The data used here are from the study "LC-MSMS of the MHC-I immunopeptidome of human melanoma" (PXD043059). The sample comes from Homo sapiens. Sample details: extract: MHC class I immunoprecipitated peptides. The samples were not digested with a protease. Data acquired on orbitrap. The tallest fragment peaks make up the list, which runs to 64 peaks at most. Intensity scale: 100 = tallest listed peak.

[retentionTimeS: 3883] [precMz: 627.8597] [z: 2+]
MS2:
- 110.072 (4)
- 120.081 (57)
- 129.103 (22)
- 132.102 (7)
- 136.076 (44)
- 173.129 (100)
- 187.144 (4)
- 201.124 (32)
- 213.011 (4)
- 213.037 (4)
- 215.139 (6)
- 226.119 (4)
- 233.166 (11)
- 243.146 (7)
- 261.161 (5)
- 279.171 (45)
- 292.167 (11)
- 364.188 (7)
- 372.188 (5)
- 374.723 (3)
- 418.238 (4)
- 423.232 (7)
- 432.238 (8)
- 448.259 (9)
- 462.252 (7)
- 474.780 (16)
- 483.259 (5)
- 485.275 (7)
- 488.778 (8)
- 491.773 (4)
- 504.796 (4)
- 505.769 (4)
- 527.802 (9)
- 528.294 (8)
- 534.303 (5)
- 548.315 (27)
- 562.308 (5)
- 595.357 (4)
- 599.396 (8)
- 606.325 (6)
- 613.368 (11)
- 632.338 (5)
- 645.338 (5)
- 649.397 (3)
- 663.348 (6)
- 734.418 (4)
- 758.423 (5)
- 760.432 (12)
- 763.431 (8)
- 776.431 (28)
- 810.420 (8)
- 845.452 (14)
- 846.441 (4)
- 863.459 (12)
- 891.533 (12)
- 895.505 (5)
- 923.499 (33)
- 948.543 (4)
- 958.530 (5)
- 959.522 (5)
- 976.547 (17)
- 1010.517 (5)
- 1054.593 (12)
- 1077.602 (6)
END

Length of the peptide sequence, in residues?
It contains 10 residues.

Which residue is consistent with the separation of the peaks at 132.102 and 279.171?
Peak-to-peak difference 147.069; matches phenylalanine (F), residue mass 147.068.

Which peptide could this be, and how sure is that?
SLYKNKEIFL
Confidence: near certain

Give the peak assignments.
173.129 is a2; 120.081 is imm. F; 279.171 is y2; 136.076 is imm. Y; 201.124 is b2; 976.547 is b8; 845.452 is b7-H2O; 891.533 is y7; 1054.593 is y8; 863.459 is b7; 292.167 is int. YK; 527.802 is y8^2+; 432.238 is b7^2+; 488.778 is b8^2+; 763.431 is y6; 243.146 is int. KN; 423.232 is b7-H2O^2+; 132.102 is y1; 364.188 is b3; 485.275 is int. NKEI; 606.325 is b5; 261.161 is y2-H2O; 959.522 is b8-NH3; 562.308 is b9^2+; 372.188 is int. NKE; 534.303 is int. YKNK; 958.530 is b8-H2O; 846.441 is b7-NH3; 734.418 is b6; 649.397 is y5

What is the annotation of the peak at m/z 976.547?
The ion observed at m/z 976.547 is b8. It represents the first 8 residues (SLYKNKEI), charge 1+.

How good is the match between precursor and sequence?
Error in ppm: +2.3 (calculated m/z 627.8583).

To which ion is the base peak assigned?
That's a2 at m/z 173.129, in other words the first 2 residues (SL), charge 1+, minus CO.